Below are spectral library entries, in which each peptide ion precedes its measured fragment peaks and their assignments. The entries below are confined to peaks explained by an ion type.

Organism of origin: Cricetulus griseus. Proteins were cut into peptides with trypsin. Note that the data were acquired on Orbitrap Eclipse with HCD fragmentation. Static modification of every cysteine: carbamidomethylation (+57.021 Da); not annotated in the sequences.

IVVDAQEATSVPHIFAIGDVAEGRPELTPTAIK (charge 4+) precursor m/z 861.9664
185.165   61 (a2)
213.160   61 (b2)
215.103   7 (int VD)
235.119   7 (int PH)
286.141   5 (int VDA)
312.229   6 (b3)
414.199   5 (int VDAQ)
427.256   7 (b4)
529.336   5 (y5)
741.421   11 (y14(2+))
778.095   25 (y22(3+))
811.118   5 (y23(3+))
827.445   10 (y16(2+))
873.811   9 (y25(3+))
883.987   6 (y17(2+))
897.490   19 (y26(3+))
919.506   8 (y18(2+))
940.504   21 (y27(3+))
983.191   13 (y28(3+))
993.040   27 (y19(2+))
1006.870   17 (y29(3+))
1045.212   29 (y30(3+))
1049.581   11 (y20(2+))
1078.234   44 (y31(3+))
1118.112   6 (y21(2+))
1166.638   100 (y22(2+))
1216.168   7 (y23(2+))
1216.671   12 (y23(2+) isotope)
1259.689   11 (y24(2+))
1310.213   13 (y25(2+))
1345.729   9 (y26(2+))
1410.251   6 (y27(2+))
Confidence: very high, 99%